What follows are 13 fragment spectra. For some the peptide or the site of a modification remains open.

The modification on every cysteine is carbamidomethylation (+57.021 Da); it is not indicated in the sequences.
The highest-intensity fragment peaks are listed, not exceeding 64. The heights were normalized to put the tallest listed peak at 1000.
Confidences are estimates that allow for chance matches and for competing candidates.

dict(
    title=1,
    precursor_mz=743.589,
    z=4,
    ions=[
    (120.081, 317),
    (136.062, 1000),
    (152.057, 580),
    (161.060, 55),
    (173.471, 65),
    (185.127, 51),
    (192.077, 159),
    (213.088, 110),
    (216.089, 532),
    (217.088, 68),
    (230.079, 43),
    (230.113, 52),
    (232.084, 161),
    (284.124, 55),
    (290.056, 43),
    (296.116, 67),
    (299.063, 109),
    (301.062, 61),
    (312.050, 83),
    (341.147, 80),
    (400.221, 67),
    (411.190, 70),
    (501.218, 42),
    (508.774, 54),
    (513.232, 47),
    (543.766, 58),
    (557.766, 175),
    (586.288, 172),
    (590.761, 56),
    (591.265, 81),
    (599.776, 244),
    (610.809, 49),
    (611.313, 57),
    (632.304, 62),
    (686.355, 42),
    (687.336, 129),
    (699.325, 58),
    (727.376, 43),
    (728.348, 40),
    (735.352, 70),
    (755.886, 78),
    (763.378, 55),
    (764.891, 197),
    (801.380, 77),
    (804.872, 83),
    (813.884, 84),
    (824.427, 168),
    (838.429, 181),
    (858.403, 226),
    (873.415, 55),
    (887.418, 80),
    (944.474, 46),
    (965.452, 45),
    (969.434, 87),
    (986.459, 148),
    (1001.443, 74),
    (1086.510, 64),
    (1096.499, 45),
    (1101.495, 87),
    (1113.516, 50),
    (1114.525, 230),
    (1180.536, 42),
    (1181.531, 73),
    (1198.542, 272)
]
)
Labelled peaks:
m/z 120.08: immonium F
m/z 185.13: y1
m/z 213.09: int. PD
m/z 230.11: int. GAT
m/z 284.12: int. PEG
m/z 341.15: int. PDQ
m/z 400.22: y3
m/z 411.19: b3
m/z 501.22: b8++
m/z 508.77: b9-H3PO4++
m/z 513.23: int. PEGATG
m/z 557.77: b9++
m/z 586.29: y5
m/z 591.27: y11-NH3++
m/z 599.78: y11++
m/z 687.34: y6
m/z 699.33: b12++
m/z 764.89: b15-H3PO4++
m/z 801.38: y7
m/z 804.87: b15-H2O++
m/z 813.88: b15++
m/z 838.43: b16-H3PO4++
m/z 858.40: y8
m/z 887.42: b16++
m/z 944.47: b18-H3PO4++
m/z 969.43: y9-NH3
m/z 986.46: y9
m/z 1001.44: b8
m/z 1101.50: y10
m/z 1114.53: b9
m/z 1180.54: y11-H2O
m/z 1181.53: y11-NH3
m/z 1198.54: y11
Peptide matches: {"R[+10.0083]EDS[+79.9663]R[+10.0083]GSLIPEGATGFPDQGNTGENTR[+10.0083]": "55%", "R[+10.0083]EDSR[+10.0083]GS[+79.9663]LIPEGATGFPDQGNTGENTR[+10.0083]": "40%"}
The fragments leave the site open.
Taxon: Homo sapiens

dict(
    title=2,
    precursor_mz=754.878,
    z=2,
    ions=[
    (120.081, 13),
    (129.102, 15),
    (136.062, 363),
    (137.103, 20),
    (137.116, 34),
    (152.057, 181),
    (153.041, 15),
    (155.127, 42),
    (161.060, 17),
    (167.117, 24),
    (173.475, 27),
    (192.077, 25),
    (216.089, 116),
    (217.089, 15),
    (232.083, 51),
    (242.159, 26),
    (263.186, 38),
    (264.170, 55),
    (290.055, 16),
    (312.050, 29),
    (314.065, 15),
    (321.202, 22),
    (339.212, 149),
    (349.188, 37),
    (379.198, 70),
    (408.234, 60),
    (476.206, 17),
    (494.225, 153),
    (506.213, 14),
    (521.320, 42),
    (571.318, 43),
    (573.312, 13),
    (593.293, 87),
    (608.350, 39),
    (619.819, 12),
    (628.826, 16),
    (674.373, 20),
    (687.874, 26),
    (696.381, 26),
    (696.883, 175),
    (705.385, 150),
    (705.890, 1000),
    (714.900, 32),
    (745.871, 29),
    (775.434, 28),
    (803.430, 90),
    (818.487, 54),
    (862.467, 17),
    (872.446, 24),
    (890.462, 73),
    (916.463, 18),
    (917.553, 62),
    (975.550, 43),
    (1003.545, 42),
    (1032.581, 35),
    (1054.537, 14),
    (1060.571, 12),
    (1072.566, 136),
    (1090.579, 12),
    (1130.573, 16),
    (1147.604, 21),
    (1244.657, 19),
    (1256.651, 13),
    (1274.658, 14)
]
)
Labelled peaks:
m/z 137.12: y1-H2O
m/z 155.13: y1
m/z 242.16: y2
m/z 264.17: b2
m/z 321.20: y3-H2O
m/z 339.21: y3
m/z 379.20: b3
m/z 408.23: y4-H3PO4
m/z 494.23: b4
m/z 506.21: y4
m/z 521.32: y5-H3PO4
m/z 593.29: b5
m/z 608.35: y6-H3PO4
m/z 628.83: b12-H3PO4++
m/z 705.89: parent-H3PO4++
m/z 745.87: parent-H2O++
m/z 775.43: a7
m/z 803.43: b7
m/z 818.49: y8-H3PO4
m/z 862.47: a8
m/z 872.45: b8-H2O
m/z 890.46: b8
m/z 916.46: y8
m/z 917.55: y9-H3PO4
m/z 975.55: a9
m/z 1003.55: b9
m/z 1032.58: y10-H3PO4
m/z 1072.57: b10-H3PO4
m/z 1147.60: y11-H3PO4
m/z 1244.66: y12-H3PO4
m/z 1256.65: b12-H3PO4
Peptide matches: {"R[+10.0083]PDDVPLSLS[+79.9663]PSK[+8.0142]": "99%"}
Taxon: Homo sapiens | Residues the ladder does not order: R1-P2, P6-L7

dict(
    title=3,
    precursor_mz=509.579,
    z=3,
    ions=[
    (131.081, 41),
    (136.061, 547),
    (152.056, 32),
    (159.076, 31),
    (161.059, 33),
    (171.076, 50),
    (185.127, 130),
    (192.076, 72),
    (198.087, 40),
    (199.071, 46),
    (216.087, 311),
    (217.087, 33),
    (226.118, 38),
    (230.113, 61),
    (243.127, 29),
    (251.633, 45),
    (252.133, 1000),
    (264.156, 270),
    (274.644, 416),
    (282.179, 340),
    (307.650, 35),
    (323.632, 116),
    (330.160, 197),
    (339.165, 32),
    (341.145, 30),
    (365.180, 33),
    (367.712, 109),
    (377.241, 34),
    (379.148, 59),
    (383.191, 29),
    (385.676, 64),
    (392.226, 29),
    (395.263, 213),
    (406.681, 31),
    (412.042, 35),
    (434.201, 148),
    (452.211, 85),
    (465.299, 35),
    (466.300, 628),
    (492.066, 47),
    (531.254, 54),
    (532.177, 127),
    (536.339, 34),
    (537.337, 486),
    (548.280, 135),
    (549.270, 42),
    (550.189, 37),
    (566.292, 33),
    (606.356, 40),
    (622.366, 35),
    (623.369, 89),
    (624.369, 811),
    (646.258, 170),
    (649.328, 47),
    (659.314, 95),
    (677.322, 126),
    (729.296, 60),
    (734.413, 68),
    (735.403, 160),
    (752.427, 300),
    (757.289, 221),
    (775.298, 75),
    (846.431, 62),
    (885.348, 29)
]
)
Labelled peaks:
m/z 131.08: int. SA-CO
m/z 159.08: int. SA
m/z 185.13: y1
m/z 199.07: b2-H2O
m/z 226.12: int. PQ
m/z 230.11: int. SAA
m/z 282.18: y2
m/z 339.17: b6-H3PO4++
m/z 365.18: b3-H2O
m/z 367.71: y7-H2O++
m/z 379.15: b6-H2O++
m/z 383.19: b3
m/z 395.26: y3
m/z 452.21: b4-H3PO4
m/z 466.30: y4
m/z 532.18: b4-H2O
m/z 537.34: y5
m/z 550.19: b4
m/z 606.36: y6-H2O
m/z 624.37: y6
m/z 677.32: b6-H3PO4
m/z 734.41: y7-H2O
m/z 735.40: y7-NH3
m/z 752.43: y7
m/z 757.29: b6-H2O
m/z 775.30: b6
m/z 885.35: b7-H2O
Peptide matches: {"ESR[+10.0083]S[+79.9663]PQQSAALPR[+10.0083]": "90%", "ES[+79.9663]R[+10.0083]SPQQSAALPR[+10.0083]": "10%"}
The fragments leave the site open.
Taxon: Homo sapiens | Residues the ladder does not order: E1-R3, P5-Q6

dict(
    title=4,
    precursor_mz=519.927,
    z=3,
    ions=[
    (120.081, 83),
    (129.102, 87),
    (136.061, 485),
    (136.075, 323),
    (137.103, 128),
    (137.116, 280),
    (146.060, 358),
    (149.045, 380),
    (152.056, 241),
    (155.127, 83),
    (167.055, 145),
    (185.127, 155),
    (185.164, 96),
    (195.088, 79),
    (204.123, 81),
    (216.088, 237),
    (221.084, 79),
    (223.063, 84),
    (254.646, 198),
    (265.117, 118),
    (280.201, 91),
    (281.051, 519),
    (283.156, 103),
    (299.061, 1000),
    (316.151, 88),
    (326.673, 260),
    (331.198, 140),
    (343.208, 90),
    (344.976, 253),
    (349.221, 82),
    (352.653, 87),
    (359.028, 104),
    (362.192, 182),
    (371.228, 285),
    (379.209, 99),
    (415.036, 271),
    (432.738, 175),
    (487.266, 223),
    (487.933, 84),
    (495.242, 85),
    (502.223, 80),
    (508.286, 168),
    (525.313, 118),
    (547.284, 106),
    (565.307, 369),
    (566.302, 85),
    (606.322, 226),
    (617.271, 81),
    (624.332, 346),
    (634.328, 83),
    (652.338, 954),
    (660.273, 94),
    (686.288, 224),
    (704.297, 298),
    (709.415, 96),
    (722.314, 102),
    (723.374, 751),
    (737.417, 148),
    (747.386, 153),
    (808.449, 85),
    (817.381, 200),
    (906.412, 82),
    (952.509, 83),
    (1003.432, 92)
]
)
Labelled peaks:
m/z 185.13: y1
m/z 195.09: int. GH
m/z 254.65: y4++
m/z 280.20: b2
m/z 283.16: y5++
m/z 326.67: y6++
m/z 349.22: b3-H3PO4
m/z 352.65: b6-H2O++
m/z 362.19: y7++
m/z 371.23: y3
m/z 487.27: parent-H3PO4+++
m/z 508.29: y4
m/z 565.31: y5
m/z 566.30: y5 13C
m/z 617.27: b5-H2O
m/z 624.33: b6-H3PO4
m/z 634.33: y6-H2O
m/z 652.34: y6
m/z 704.30: b6-H2O
m/z 722.31: b6
m/z 723.37: y7
m/z 737.42: b7-H3PO4
m/z 808.45: b8-H3PO4
m/z 817.38: b7-H2O
m/z 952.51: b10-H3PO4
Peptide matches: {"R[+10.0083]LS[+79.9663]STSLASGHSVR[+10.0083]": "50%", "R[+10.0083]LSS[+79.9663]TSLASGHSVR[+10.0083]": "45%"}
The fragments leave the site open.
Taxon: Homo sapiens

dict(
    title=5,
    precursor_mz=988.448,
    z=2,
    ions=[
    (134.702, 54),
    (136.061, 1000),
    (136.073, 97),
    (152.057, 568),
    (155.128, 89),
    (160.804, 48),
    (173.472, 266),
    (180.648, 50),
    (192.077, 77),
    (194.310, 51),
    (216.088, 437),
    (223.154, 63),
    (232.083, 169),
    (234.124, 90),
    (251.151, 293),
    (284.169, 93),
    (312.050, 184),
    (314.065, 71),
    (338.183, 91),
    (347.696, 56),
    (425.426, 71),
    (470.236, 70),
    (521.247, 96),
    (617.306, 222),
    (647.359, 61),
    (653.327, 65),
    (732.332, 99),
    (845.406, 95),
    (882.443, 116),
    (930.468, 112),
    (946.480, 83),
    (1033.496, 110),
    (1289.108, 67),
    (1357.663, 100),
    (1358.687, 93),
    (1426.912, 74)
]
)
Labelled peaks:
m/z 155.13: y1
m/z 223.15: a2
m/z 251.15: b2
m/z 284.17: y2
m/z 338.18: b3
m/z 470.24: y4
m/z 521.25: b5-H3PO4
m/z 617.31: y5
m/z 732.33: y6
m/z 1033.50: y9
Peptide matches: {"LHSS[+79.9663]NPNLSTLDFGEEK[+8.0142]": "85%", "LHS[+79.9663]SNPNLSTLDFGEEK[+8.0142]": "10%"}
The fragments leave the site open.
Taxon: Homo sapiens | Residues the ladder does not order: L1-H2, S4-L8, S9-L11, G14-E15

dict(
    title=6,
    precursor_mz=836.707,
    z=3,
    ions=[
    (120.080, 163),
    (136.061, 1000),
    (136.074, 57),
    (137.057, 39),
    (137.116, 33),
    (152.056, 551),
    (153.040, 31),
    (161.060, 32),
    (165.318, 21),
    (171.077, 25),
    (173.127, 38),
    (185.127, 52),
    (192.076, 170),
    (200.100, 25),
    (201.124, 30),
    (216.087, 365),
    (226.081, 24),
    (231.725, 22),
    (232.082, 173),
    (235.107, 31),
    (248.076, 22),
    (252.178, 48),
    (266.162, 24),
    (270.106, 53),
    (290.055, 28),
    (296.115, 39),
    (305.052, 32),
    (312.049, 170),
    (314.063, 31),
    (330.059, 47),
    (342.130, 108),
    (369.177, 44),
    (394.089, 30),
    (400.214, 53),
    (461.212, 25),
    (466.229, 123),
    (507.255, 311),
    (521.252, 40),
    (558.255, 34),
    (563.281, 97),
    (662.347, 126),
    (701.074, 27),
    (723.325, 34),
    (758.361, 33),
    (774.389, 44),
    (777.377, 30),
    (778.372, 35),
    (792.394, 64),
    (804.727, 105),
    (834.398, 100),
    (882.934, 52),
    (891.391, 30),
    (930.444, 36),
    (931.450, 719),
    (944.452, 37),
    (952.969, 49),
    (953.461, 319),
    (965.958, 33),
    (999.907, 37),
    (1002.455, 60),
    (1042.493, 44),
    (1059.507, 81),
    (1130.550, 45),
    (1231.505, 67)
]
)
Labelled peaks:
m/z 120.08: immonium F
m/z 136.07: immonium Y
m/z 185.13: y1
m/z 266.16: b2
m/z 270.11: int. PGD
m/z 342.13: int. PED
m/z 369.18: int. PGDV
m/z 400.21: y3
m/z 466.23: y8++
m/z 521.25: y9-H2O++
m/z 563.28: y4
m/z 662.35: y5
m/z 777.38: y6
m/z 792.39: b7-H3PO4
m/z 834.40: y7
m/z 931.45: y8
m/z 1042.49: y9-NH3
m/z 1059.51: y9
m/z 1130.55: y10
m/z 1231.51: b10
Peptide matches: {"K[+8.0142]EQISS[+79.9663]EPEDFAQPGDVYSQR[+10.0083]": "60%", "K[+8.0142]EQIS[+79.9663]SEPEDFAQPGDVYSQR[+10.0083]": "35%"}
The fragments leave the site open.
Taxon: Homo sapiens

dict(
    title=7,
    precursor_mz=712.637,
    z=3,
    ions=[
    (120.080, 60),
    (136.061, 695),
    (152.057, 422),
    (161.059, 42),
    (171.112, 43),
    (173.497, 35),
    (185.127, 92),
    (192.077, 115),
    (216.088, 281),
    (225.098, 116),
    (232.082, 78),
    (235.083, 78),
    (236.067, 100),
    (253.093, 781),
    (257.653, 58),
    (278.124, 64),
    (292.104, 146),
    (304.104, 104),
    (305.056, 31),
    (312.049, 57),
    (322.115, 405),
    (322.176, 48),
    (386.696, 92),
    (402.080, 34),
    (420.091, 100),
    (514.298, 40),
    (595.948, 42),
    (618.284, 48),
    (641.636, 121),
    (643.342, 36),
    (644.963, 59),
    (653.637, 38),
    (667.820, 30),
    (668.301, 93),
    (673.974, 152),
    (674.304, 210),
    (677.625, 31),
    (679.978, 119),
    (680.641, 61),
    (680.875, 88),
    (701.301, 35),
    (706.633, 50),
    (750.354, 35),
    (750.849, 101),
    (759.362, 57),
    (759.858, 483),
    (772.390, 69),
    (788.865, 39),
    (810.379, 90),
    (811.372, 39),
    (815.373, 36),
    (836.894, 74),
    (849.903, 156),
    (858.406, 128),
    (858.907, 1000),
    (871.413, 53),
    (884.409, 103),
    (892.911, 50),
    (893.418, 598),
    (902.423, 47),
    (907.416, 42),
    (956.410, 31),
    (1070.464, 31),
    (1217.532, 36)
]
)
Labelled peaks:
m/z 120.08: immonium F
m/z 185.13: y1
m/z 225.10: a2
m/z 235.08: b2-H2O
m/z 253.09: b2
m/z 257.65: y3++
m/z 322.12: b3-H3PO4
m/z 322.18: y4++
m/z 386.70: y5++
m/z 402.08: b3-H2O
m/z 420.09: b3
m/z 514.30: y3
m/z 618.28: y9++
m/z 643.34: y4
m/z 667.82: y10++
m/z 679.98: parent-H3PO4+++
m/z 706.63: parent-H2O+++
m/z 750.85: y12-H2O++
m/z 759.86: y12++
m/z 772.39: y5
m/z 810.38: y13++
m/z 849.90: y14-H2O++
m/z 858.91: y14++
m/z 893.42: y15-H3PO4++
Peptide matches: {"DHS[+79.9663]PTPSVFNSDEER[+10.0083]YR[+10.0083]": "99%"}
Taxon: Homo sapiens | Residues the ladder does not order: D1-H2, P6-S7, F9-D12, R15-Y16

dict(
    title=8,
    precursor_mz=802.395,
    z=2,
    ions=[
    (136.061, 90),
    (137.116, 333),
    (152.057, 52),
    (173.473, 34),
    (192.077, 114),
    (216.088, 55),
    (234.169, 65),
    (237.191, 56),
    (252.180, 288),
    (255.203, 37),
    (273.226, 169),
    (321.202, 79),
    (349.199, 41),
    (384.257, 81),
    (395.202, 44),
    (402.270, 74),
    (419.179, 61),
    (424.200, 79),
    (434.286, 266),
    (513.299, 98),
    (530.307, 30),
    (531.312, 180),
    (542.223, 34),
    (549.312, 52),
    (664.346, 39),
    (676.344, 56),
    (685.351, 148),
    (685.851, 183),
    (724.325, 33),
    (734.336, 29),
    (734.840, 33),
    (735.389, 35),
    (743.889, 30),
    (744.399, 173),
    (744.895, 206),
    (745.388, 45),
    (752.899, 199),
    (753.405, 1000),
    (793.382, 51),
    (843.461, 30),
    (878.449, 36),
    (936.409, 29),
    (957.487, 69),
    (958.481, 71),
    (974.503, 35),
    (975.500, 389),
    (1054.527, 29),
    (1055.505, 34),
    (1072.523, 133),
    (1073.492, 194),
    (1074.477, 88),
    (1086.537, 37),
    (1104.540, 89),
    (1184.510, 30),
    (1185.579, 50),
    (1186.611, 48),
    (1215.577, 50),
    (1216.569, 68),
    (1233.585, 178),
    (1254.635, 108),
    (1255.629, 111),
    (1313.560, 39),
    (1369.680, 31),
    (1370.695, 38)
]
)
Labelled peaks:
m/z 137.12: y1-H2O
m/z 234.17: y2-H2O
m/z 252.18: y2
m/z 273.23: b2
m/z 321.20: y3-H3PO4
m/z 349.20: b6-H2O++
m/z 384.26: b3-H2O
m/z 395.20: int. K[+8.0142]EE
m/z 402.27: b3
m/z 419.18: y3
m/z 434.29: y4-H3PO4
m/z 513.30: b4-H2O
m/z 531.31: b4
m/z 542.22: int. PSQND
m/z 549.31: y5-H3PO4
m/z 676.34: b12-H3PO4++
m/z 685.35: y12-H3PO4++
m/z 685.85: y12-H3PO4++ 13C
m/z 734.34: y12++
m/z 734.84: y12++ 13C
m/z 753.41: parent-H3PO4++
m/z 793.38: parent-H2O++
m/z 843.46: b7
m/z 878.45: y8-H3PO4
m/z 957.49: b8
m/z 958.48: b8 13C
m/z 975.50: y9-H3PO4
m/z 1054.53: b9-H2O
m/z 1055.51: b9-NH3
m/z 1072.52: b9
m/z 1073.49: y9
m/z 1074.48: y9 13C
m/z 1104.54: y10-H3PO4
m/z 1184.51: y10-H2O
m/z 1233.59: y11-H3PO4
m/z 1254.64: b11-H3PO4
m/z 1255.63: b11-H3PO4 13C
m/z 1313.56: y11-H2O
m/z 1369.68: y12-H3PO4
m/z 1370.70: y12-H3PO4 13C
Peptide matches: {"K[+8.0142]K[+8.0142]EEPSQNDIS[+79.9663]PK[+8.0142]": "99%"}
Taxon: Homo sapiens | Residues the ladder does not order: P5-Q7, P12-K13

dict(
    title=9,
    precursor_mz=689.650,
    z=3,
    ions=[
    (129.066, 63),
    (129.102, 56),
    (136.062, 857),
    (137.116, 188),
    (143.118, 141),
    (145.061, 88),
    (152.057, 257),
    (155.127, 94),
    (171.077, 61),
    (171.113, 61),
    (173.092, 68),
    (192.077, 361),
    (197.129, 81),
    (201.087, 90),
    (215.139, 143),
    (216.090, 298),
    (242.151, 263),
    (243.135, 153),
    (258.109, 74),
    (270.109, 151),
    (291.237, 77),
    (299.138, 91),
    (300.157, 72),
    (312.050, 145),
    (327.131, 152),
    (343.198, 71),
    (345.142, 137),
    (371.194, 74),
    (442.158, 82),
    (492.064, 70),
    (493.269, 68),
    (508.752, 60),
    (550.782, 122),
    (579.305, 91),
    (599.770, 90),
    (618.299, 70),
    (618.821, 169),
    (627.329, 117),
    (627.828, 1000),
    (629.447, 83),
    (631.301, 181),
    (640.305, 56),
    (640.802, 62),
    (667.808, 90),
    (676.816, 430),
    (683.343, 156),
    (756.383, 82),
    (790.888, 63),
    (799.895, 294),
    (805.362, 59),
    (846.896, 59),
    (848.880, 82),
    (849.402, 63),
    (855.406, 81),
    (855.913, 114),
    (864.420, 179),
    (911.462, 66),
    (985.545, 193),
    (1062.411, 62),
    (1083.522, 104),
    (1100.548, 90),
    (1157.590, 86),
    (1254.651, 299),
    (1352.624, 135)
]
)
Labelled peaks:
m/z 129.07: b2
m/z 137.12: y1-H2O
m/z 143.12: int. GL-CO
m/z 145.06: int. SG
m/z 155.13: y1
m/z 171.11: int. GL
m/z 173.09: int. AE-CO
m/z 201.09: int. AE
m/z 215.14: int. LE-CO
m/z 242.15: b3
m/z 243.14: int. LE
m/z 258.11: int. GAE
m/z 270.11: int. PGD
m/z 291.24: y2
m/z 300.16: int. GLE
m/z 327.13: int. PGDG
m/z 343.20: a4
m/z 345.14: int. ESGA
m/z 371.19: b4
m/z 442.16: int. PGDGD
m/z 493.27: y9-H3PO4++
m/z 550.78: y10-H3PO4++
m/z 579.31: y11-H3PO4++
m/z 599.77: y10++
m/z 627.83: y12-H3PO4++
m/z 629.45: y5
m/z 667.81: y12-H2O++
m/z 676.82: y12++
m/z 756.38: y15-H3PO4++
m/z 799.90: y16-H3PO4++
m/z 805.36: y15++
m/z 848.88: y16++
m/z 864.42: y17-H3PO4++
m/z 911.46: y7
m/z 985.55: y9-H3PO4
m/z 1083.52: y9
m/z 1100.55: y10-H3PO4
m/z 1157.59: y11-H3PO4
m/z 1254.65: y12-H3PO4
m/z 1352.62: y12
Peptide matches: {"AGLESGAEPGDGDS[+79.9663]DTTK[+8.0142]K[+8.0142]K[+8.0142]": "90%"}
Taxon: Homo sapiens | Residues the ladder does not order: A1-G2, G6-E8, P9-G10, G12-D13, S14-D15, T16-K18

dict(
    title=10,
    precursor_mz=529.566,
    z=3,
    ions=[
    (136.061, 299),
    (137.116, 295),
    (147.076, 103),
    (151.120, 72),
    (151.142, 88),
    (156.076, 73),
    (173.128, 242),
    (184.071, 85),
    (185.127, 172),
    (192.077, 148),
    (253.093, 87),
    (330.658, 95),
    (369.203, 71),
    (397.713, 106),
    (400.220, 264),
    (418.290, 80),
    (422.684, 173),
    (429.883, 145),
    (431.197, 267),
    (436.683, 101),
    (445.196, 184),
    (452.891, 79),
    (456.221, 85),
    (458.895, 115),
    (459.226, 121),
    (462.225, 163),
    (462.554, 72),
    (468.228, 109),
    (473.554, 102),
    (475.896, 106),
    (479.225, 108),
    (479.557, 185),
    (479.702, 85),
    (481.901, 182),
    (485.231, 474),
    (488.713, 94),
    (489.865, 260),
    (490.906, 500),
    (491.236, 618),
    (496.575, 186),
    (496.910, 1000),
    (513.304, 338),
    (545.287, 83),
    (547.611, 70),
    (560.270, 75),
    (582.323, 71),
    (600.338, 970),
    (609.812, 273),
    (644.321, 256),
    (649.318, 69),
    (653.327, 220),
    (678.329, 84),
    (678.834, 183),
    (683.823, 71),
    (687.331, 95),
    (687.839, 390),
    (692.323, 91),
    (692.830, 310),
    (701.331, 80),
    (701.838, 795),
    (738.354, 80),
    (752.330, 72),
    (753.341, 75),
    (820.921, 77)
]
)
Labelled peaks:
m/z 184.07: b2-H3PO4
m/z 185.13: y1
m/z 369.20: y6++
m/z 397.71: y7++
m/z 400.22: y3
m/z 445.20: b8-H3PO4++
m/z 488.71: b9-H3PO4++
m/z 496.91: parent-H3PO4+++
m/z 513.30: y4
m/z 545.29: y9++
m/z 582.32: y5-H2O
m/z 600.34: y5
m/z 609.81: y10++
m/z 644.32: y11-H2O++
m/z 653.33: y11++
m/z 687.84: y12-H3PO4++
m/z 752.33: b7-H3PO4
Peptide matches: {"NS[+79.9663]SER[+10.0083]EGHSINTR[+10.0083]": "70%", "NSS[+79.9663]ER[+10.0083]EGHSINTR[+10.0083]": "30%"}
The fragments leave the site open.
Taxon: Homo sapiens

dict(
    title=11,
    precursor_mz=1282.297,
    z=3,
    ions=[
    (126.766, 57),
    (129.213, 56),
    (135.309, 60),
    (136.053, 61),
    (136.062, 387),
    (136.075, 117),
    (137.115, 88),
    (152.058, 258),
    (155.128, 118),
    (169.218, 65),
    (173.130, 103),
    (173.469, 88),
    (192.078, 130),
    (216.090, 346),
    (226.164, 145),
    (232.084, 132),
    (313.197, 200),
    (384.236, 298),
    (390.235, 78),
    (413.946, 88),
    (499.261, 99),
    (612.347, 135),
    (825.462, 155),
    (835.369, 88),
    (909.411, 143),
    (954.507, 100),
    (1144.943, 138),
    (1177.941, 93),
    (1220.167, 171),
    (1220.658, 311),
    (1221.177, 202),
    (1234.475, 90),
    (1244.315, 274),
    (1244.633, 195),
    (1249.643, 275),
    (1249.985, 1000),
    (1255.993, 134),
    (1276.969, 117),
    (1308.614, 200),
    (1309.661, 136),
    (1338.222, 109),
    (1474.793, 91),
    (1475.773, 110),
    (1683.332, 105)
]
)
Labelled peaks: none
Peptide matches: no peptide assigned

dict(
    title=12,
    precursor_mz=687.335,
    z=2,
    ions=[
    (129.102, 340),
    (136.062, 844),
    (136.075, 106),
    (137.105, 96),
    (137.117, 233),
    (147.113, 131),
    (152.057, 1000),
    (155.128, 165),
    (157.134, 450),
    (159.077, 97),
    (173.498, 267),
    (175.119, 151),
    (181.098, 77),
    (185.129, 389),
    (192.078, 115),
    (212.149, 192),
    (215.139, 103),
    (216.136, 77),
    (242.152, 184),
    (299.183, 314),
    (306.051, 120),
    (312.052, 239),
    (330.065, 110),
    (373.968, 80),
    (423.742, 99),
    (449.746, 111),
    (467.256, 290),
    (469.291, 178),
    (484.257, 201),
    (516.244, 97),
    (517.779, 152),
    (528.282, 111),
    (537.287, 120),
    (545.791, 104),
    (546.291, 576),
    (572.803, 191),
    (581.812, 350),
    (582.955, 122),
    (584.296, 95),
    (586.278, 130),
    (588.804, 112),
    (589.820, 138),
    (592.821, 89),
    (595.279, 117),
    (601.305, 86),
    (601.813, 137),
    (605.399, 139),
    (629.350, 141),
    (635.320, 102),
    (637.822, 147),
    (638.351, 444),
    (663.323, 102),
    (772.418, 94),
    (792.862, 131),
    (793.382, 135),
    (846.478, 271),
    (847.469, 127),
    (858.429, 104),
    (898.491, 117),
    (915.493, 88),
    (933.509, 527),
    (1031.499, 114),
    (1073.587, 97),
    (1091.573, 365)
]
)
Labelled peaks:
m/z 137.12: y1-H2O
m/z 155.13: y1
m/z 157.13: a2
m/z 159.08: int. GT
m/z 185.13: b2
m/z 212.15: y2
m/z 242.15: b3
m/z 299.18: y3
m/z 423.74: y9-H3PO4++
m/z 467.26: y10-H3PO4++
m/z 469.29: y5
m/z 516.24: y10++
m/z 517.78: y11-H3PO4++
m/z 546.29: y12-H3PO4++
m/z 581.81: y13-H3PO4++
m/z 586.28: y12-H2O++
m/z 595.28: y12++
m/z 605.40: y6
m/z 638.35: parent-H3PO4++
m/z 846.48: y9-H3PO4
m/z 847.47: y9-H3PO4 13C
m/z 933.51: y10-H3PO4
m/z 1091.57: y12-H3PO4
Peptide matches: {"LAGTSGS[+79.9663]DK[+8.0142]GLSGK[+8.0142]": "90%", "LAGTS[+79.9663]GSDK[+8.0142]GLSGK[+8.0142]": "10%"}
The fragments leave the site open.
Taxon: Homo sapiens | Residues the ladder does not order: L1-A2, S5-D8, G10-L11

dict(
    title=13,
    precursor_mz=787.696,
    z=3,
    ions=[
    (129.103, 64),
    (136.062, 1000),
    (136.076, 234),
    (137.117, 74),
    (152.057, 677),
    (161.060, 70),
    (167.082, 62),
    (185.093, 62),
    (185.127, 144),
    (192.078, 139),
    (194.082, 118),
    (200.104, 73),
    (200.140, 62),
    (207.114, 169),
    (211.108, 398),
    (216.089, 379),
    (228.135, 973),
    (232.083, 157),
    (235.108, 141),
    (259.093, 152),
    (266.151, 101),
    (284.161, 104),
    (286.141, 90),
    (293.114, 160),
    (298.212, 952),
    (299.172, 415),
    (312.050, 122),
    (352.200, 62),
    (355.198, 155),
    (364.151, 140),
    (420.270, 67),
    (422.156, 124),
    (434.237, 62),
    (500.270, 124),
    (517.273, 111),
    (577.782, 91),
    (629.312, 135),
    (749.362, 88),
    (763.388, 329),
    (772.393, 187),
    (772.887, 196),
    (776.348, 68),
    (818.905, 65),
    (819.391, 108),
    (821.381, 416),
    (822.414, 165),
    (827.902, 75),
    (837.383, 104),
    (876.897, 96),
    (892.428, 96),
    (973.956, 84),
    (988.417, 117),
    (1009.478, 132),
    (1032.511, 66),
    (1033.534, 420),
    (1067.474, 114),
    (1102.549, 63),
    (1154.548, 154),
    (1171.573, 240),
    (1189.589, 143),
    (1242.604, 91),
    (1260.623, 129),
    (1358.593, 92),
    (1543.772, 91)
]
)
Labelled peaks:
m/z 136.08: immonium Y
m/z 167.08: int. PS-H2O
m/z 185.09: int. PS
m/z 185.13: y1
m/z 200.10: int. QA
m/z 200.14: a2
m/z 207.11: int. AY-CO
m/z 211.11: b2-NH3
m/z 228.14: b2
m/z 235.11: int. AY
m/z 259.09: int. EE
m/z 266.15: int. PSV-H2O
m/z 284.16: int. PSV
m/z 293.11: int. YE
m/z 298.21: y2
m/z 299.17: b3
m/z 355.20: int. PSVA
m/z 364.15: int. AYE
m/z 422.16: int. YEE
m/z 500.27: y4
m/z 517.27: y9++
m/z 629.31: y5
m/z 772.39: y15-H3PO4++
m/z 772.89: y15-H3PO4++ 13C
m/z 821.38: y15++
m/z 876.90: y16-H2O++
m/z 1033.53: y9
m/z 1067.47: y19++
m/z 1102.55: y10-H3PO4
m/z 1189.59: y11-H3PO4
m/z 1260.62: y12-H3PO4
m/z 1358.59: y12
m/z 1543.77: y15-H3PO4
Peptide matches: {"VQAYEEPSVASS[+79.9663]PNGK[+8.0142]ESDLR[+10.0083]": "95%"}
Taxon: Homo sapiens | Residues the ladder does not order: V1-Q2, Y4-E6, P7-V9, A10-S12, P13-K16, S18-D19

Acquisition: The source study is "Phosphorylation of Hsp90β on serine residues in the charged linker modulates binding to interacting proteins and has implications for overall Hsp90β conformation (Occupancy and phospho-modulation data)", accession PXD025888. Sample from Homo sapiens. Acquisition instrument: Orbitrap Fusion.